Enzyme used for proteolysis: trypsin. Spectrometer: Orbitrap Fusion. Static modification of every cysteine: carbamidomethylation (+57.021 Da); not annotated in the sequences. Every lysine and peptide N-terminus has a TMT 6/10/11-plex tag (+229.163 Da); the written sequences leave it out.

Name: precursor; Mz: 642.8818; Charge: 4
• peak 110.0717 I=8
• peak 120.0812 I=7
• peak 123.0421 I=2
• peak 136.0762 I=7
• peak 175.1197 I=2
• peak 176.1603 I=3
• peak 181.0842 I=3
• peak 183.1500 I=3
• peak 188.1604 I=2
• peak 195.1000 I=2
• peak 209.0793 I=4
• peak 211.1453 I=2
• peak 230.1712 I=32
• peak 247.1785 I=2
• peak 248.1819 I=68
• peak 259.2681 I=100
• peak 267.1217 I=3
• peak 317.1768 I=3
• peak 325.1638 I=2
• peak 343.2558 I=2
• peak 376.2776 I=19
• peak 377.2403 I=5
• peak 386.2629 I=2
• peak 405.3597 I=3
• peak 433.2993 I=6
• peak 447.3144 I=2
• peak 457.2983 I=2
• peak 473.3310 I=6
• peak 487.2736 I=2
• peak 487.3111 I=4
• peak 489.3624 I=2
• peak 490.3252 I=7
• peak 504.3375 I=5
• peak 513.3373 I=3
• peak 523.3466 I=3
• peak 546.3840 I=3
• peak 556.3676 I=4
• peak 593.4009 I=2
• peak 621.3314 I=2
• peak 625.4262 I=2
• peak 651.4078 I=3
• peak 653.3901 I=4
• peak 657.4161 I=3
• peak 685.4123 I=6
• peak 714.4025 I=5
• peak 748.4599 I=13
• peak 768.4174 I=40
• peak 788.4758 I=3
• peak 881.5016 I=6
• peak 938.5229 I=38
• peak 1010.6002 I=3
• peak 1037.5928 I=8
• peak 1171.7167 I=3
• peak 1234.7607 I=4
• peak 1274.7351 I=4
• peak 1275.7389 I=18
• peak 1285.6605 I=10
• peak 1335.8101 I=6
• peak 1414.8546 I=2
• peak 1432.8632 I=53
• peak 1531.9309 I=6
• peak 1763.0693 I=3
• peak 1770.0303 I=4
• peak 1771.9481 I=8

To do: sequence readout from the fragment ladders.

The 4+ precursor ion, m/z 642.8818, has neutral mass 2567.498 Da.

y series (read from the C-terminus; start 19.018, water plus a proton):
y1 376.2776: +357.2598 = K(+229.16)
y2 504.3375: +128.0599 = Q
y3 651.4078: +147.0703 = F
y4 748.4599: +97.0521 = P
y6 1234.7607: +486.3008 = a gap (could be E + K(+229.16), in either order)
y7 1335.8101: +101.0494 = T
y8 1432.8632: +97.0531 = P
y9 1531.9309: +99.0677 = V
From the final y ion to the full peptide (MH+): 1036.57 = an unresolved gap

b series (read from the N-terminus; start 1.007, a proton):
b1 377.2403: +376.2330 = F with the terminal +229.16
b2 490.3252: +113.0849 = L/I
b3 653.3901: +163.0649 = Y
b4 768.4174: +115.0273 = D
b5 881.5016: +113.0842 = L/I
b6 938.5229: +57.0213 = G
b7 1037.5928: +99.0699 = V

What the steps support is FLYDLGVVPT[486.3008 Da]PFQK; they leave the rest open. I and L are not distinguished.

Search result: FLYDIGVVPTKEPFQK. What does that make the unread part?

Gap 486.3008 -> K[TMT6plex]E (486.300)
Peptide mass: 2567.497 Da (calculated).

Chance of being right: 0.99
Peak labels:
| m/z | ion |
|---|---|
| 1432.8632 | y8 |
| 768.4174 | b4 |
| 938.5229 | b6 |
| 230.1712 | cleaved tag |
| 376.2776 | y1 |
| 748.4599 | y4 |
| 1037.5928 | b7 |
| 136.0762 | Y immonium |
| 120.0812 | F immonium |
| 490.3252 | b2 |
| 881.5016 | b5 |
| 1531.9309 | y9 |
| 1335.8101 | y7 |
| 685.4123 | PTKE internal |
| 504.3375 | y2 |
| 377.2403 | b1 |
| 653.3901 | b3 |
| 487.3111 | y2-NH3 |
| 556.3676 | PTK internal |
| 1234.7607 | y6 |
| 651.4078 | y3 |
| 1414.8546 | y8-H2O |